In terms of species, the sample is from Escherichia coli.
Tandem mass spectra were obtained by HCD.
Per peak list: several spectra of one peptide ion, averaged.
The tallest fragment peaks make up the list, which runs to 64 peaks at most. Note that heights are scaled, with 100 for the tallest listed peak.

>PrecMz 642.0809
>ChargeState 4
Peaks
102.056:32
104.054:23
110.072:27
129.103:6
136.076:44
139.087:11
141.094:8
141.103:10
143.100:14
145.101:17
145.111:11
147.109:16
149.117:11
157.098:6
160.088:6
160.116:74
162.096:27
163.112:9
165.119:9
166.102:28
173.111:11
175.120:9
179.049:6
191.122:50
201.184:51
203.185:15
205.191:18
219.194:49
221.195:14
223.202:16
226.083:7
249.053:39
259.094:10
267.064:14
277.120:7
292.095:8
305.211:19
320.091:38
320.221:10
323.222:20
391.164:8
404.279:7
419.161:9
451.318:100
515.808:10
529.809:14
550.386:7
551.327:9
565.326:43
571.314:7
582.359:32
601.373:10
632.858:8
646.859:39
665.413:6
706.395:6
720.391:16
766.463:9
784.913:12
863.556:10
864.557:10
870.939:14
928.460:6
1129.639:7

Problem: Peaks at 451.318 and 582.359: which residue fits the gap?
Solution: They sit 131.041 apart, and that matches methionine (M) (residue mass 131.040).

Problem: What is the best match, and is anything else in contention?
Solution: (itraq8)-TWRPNVAYFEGDNEMK(itraq8) (0.99)

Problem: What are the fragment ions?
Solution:
mz,ion
451.318,y1
582.359,y2
529.809,b6²⁺
1129.639,b7
565.326,b7²⁺
646.859,b8²⁺
720.391,b9²⁺
784.913,b10²⁺
870.939,b12²⁺
102.056,imm. E
104.054,imm. M
136.076,imm. Y
305.211,cleaved tag

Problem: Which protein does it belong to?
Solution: Aspartate 1-decarboxylase (panD, P0A790), residues 100 to 115.